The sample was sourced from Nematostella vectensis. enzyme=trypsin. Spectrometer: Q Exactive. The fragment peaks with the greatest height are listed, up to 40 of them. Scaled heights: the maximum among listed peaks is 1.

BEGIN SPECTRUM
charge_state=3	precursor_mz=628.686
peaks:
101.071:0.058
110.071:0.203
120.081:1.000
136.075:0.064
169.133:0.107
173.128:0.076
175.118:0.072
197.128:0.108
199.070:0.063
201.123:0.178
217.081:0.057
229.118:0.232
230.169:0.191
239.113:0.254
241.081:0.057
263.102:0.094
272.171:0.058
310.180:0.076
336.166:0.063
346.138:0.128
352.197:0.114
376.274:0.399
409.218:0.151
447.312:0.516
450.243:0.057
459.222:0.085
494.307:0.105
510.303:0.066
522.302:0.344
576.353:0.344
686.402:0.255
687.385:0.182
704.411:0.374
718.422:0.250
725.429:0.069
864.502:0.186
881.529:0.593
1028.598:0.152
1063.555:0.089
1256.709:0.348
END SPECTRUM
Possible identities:
1. THLGLPVFDTVQEAK(tmt) | confident
Matched intensity: 73%
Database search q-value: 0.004
Protein match: Succinate--CoA ligase [ADP/GDP-forming] subunit alpha, mitochondrial (NEMVEDRAFT_v1g246109, A7SLY9)
Residues: 74-88
Organism: Nematostella vectensis
Peaks accounted for: 120.081 -> immonium F, 447.312 -> y2+, 376.274 -> y1+, 704.411 -> y4+, 522.302 -> b5+, 576.353 -> y3+, 686.402 -> y4-H2O+, 239.113 -> b2+, 718.422 -> b7+, 110.071 -> immonium H, 230.169 -> tag ion, 687.385 -> y4-NH3+, 201.123 -> internal TV, 409.218 -> b4+, 352.197 -> b3+, 197.128 -> internal PV, 169.133 -> internal PV-CO, 494.307 -> a5+, 263.102 -> internal FD, 1063.555 -> b10-H2O+, 459.222 -> internal PVFD, 310.180 -> b6++, 173.128 -> internal TV-CO, 199.070 -> internal DT-H2O, 101.071 -> immonium Q, 217.081 -> internal DT